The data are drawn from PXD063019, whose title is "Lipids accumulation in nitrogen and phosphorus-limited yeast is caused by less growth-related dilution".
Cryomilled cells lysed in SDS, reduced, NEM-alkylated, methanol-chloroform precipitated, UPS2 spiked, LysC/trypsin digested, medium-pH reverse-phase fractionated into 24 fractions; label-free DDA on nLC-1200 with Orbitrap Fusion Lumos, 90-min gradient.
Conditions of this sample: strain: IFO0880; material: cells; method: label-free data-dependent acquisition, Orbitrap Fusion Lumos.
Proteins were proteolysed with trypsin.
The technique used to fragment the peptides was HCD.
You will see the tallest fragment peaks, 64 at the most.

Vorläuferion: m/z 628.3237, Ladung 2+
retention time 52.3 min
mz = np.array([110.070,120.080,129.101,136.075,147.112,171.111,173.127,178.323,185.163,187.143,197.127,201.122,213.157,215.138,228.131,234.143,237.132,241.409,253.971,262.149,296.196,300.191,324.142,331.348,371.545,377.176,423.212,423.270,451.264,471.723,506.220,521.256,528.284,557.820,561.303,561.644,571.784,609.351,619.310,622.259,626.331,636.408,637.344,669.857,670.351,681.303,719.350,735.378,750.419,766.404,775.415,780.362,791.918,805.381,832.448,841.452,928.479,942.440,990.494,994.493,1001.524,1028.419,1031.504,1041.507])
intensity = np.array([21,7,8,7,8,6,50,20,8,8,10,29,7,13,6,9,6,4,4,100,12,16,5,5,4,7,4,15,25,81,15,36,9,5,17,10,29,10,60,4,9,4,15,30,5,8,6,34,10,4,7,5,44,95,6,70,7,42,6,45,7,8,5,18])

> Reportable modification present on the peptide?
Modifications to report: none.

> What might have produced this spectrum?
ITVHWLEDSR
Match confidence: 0.99

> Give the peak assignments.
imm. H (110.070) | int. TV-CO (173.127) | a2 (187.143) | b2-H2O (197.127) | int. TV (201.122) | b2 (215.138) | int. VH (237.132) | y2 (262.149) | b3-H2O (296.196) | int. HW (324.142) | y3 (377.176) | int. VHW (423.212) | a4 (423.270) | b4 (451.264) | y7²⁺ (471.723) | y4 (506.220) | y8²⁺ (521.256) | y9²⁺ (571.784) | a5 (609.351) | b5 (637.344) | y6 (805.381) | y7 (942.440) | b8 (994.493) | y8 (1041.507)

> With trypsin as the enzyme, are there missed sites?
None were missed.

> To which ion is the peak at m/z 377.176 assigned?
The peak at m/z 377.176 belongs to y3, i.e. the last 3 residues (DSR), charge 1+.

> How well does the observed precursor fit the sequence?
The error is -2.3 ppm relative to the theoretical m/z of 628.3251.

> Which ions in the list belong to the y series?
y2, y3, y4, y6, y7, y8 and y9.